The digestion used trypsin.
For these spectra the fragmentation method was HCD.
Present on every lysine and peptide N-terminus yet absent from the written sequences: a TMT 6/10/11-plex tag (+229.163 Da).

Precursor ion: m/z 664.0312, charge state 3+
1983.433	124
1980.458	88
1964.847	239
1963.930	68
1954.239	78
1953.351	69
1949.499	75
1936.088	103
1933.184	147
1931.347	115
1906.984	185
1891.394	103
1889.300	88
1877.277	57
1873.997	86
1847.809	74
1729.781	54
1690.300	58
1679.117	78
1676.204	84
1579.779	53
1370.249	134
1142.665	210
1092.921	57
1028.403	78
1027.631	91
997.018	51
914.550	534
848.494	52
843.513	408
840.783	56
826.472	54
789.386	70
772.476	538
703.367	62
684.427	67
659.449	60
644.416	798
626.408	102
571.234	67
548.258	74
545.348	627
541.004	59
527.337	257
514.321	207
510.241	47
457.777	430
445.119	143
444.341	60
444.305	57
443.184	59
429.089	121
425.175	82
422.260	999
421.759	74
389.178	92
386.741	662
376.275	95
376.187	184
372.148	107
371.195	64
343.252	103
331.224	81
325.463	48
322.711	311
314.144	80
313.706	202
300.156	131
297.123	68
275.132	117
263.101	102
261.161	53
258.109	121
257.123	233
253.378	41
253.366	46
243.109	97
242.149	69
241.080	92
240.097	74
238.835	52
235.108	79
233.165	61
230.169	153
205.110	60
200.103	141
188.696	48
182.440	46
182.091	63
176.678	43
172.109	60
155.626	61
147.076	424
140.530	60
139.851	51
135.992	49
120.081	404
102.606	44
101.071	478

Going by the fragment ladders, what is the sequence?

For the precursor at m/z 664.0312 in charge state 3+, the neutral mass is 1989.072 Da.

y ions, from the C-terminus, starting at water plus a proton (19.018):
y1 147.076: +128.058 = Q
y2 275.132: +128.056 = Q
y3 389.178: +114.046 = N
MH+ minus the last y ion: 1600.90 = unidentified residues

The b series is read from the N-terminus and starts from a proton (1.007):
b1 343.252: +342.245 = L/I with the terminal +229.16
b2 444.305: +101.053 = T
b3 545.348: +101.043 = T
b4 644.416: +99.068 = V
b5 772.476: +128.060 = Q
b6 843.513: +71.037 = A
b7 914.550: +71.037 = A
b8 1027.631: +113.081 = L/I
b9 1142.665: +115.034 = D

Given the precursor mass, the b ion at 1142.665 and the y ion at 389.178 break bonds that are 459.24 apart: unidentified residues

Together the steps give LTTVQAALD(459.24 Da)NQQ, with each open stretch written as its mass. Mass does not tell L from I, so L stands for either.

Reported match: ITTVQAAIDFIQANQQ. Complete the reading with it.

459.24: FIQA, 459.248 by calculation
Its calculated mass is 1989.073 Da, and the precursor gives 1989.072.

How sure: highly likely, 90%
What each peak is: y1 = 147.08, y2 = 275.13, y3 = 389.18, b1 = 343.25, b2 = 444.31, b3 = 545.35, b4 = 644.42, b5 = 772.48, b6 = 843.51, b7 = 914.55, b8 = 1027.63, b9 = 1142.67, y2-18 = 257.12, y2-17 = 258.11, y3-17 = 372.15, y4-17 = 443.18, b3-18 = 527.34, b4-18 = 626.41, internal-AID = 300.16, internal-QAN = 314.14, internal-AAID = 371.20, internal-IDF = 376.19, Q immonium = 101.07, F immonium = 120.08, tag ion = 230.17